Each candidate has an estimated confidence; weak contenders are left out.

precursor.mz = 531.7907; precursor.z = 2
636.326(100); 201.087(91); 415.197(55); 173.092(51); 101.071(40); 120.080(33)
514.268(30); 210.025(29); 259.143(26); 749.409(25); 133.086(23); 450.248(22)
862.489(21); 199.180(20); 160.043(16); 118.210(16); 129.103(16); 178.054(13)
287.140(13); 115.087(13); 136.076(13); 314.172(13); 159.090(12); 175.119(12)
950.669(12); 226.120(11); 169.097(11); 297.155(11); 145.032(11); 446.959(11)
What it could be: {"AELIWQFR": "99%"}
PTMs: none | Formula: C51H75N13O12 | Share of listed intensity explained: 54% | Backbone bonds with an ion: 5 of 7 | Precursor neutral mass: 1061.567 Da
Interpreted peaks:
636.326(100) "y4"; 201.087(91) "b2"; 415.197(55) "n/a"; 173.092(51) "a2"; 101.071(40) "imm(Q)"; 120.080(33) "imm(F)"
514.268(30) "n/a"; 210.025(29) "n/a"; 259.143(26) "n/a"; 749.409(25) "y5"; 133.086(23) "n/a"; 450.248(22) "y3"
862.489(21) "y6"; 199.180(20) "n/a"; 160.043(16) "n/a"; 118.210(16) "n/a"; 129.103(16) "n/a"; 178.054(13) "n/a"
287.140(13) "n/a"; 115.087(13) "n/a"; 136.076(13) "n/a"; 314.172(13) "b3"; 159.090(12) "imm(W)"; 175.119(12) "y1"
950.669(12) "n/a"; 226.120(11) "n/a"; 169.097(11) "n/a"; 297.155(11) "n/a"; 145.032(11) "n/a"; 446.959(11) "n/a"

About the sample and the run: Proteins were subjected to digestion with trypsin. Instrument of acquisition: Orbitrap Fusion. Charge deconvolution was applied to those fragments whose charge was readable.